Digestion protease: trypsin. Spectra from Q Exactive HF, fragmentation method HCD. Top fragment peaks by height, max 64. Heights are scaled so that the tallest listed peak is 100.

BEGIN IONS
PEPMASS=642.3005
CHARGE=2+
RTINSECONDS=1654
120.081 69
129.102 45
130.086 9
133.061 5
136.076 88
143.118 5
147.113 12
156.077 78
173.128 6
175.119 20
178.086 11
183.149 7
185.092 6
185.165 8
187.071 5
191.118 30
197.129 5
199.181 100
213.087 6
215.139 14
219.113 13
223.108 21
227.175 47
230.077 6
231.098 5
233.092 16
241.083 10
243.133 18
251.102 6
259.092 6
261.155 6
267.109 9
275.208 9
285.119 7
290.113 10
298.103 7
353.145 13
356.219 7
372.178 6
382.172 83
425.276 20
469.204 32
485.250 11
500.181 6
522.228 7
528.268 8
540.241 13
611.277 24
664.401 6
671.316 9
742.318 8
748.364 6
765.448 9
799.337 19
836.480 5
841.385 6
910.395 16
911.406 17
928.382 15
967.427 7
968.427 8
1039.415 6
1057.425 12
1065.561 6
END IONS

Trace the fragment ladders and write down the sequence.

The precursor ion (m/z 642.3005, charge 2+) has a neutral mass of 1282.586 Da.

y ions: C-terminus first, starting mass water plus a proton (19.018):
y1 156.077: +137.059 = H
y2 285.119: +129.042 = E
y3 382.172: +97.053 = P
y4 469.204: +87.032 = S
y5 540.241: +71.037 = A
y6 611.277: +71.036 = A
y7 742.318: +131.041 = M
y8 799.337: +57.019 = G
y9 928.382: +129.045 = E
y10 1057.425: +129.043 = E
Last y ion to whole peptide (MH+): 226.17 = a gap consistent with L/I + L/I

b series (read from the N-terminus; start 1.007, a proton):
b2 227.175: +226.168 = a gap consistent with L/I + L/I
b3 356.219: +129.044 = E

So far the sequence reads {226.168}EEGMAASPEH, with masses in place of the unread parts.

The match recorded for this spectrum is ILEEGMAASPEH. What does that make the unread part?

226.168 = IL (calculated 226.168)
Its calculated mass is 1282.586 Da, and the precursor gives 1282.586.

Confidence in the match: 0.99
Peak annotations: y1 at 156.077, internal SP at 185.092, internal EG at 187.071, a2 at 199.181, internal LE-CO at 215.139, b2 at 227.175, internal EE-CO at 231.098, internal EE-H2O at 241.083, internal LE at 243.133, internal EE at 259.092, y2-H2O at 267.109, y2 at 285.119, b3 at 356.219, internal LEE at 372.178, y3 at 382.172, y4 at 469.204, y5-H2O at 522.228, y5 at 540.241, y6 at 611.277, y7 at 742.318, y8 at 799.337, y9 at 928.382, y10-H2O at 1039.415, y10 at 1057.425